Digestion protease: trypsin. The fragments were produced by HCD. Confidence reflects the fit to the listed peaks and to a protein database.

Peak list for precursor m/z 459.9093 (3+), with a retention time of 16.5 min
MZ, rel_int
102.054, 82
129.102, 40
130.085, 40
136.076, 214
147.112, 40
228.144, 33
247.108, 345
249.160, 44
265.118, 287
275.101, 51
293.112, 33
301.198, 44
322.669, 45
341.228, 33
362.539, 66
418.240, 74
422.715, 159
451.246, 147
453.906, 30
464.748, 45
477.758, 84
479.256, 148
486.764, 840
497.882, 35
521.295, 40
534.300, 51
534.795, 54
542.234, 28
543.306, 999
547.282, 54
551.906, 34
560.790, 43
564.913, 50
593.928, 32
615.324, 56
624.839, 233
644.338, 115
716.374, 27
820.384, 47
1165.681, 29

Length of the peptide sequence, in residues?
Its length is 11 residues.

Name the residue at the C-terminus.
The residue is lysine (K).

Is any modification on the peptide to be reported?
Modifications to report: none.

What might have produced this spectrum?
1) EYLARTPEDRK (0.99)

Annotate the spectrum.
543.306,y(9) 2+
486.764,y(8) 2+
265.118,a(2)
624.839,y(10) 2+
136.076,imm Y
451.246,y(7) 2+
644.338,y(5)
477.758,y(8)-H2O 2+
102.054,a(1)
418.240,y(3)
362.539,y(9) 3+
615.324,b(5)-H2O
547.282,y(4)
534.795,y(9)-NH3 2+
275.101,b(2)-H2O
534.300,y(9)-H2O 2+
322.669,y(5) 2+
130.085,y(1)-NH3
129.102,y(1)-H2O
147.112,y(1)
341.228,internal-LAR
228.144,internal-AR
293.112,b(2)
453.906,precursor-H2O 3+
716.374,b(6)-H2O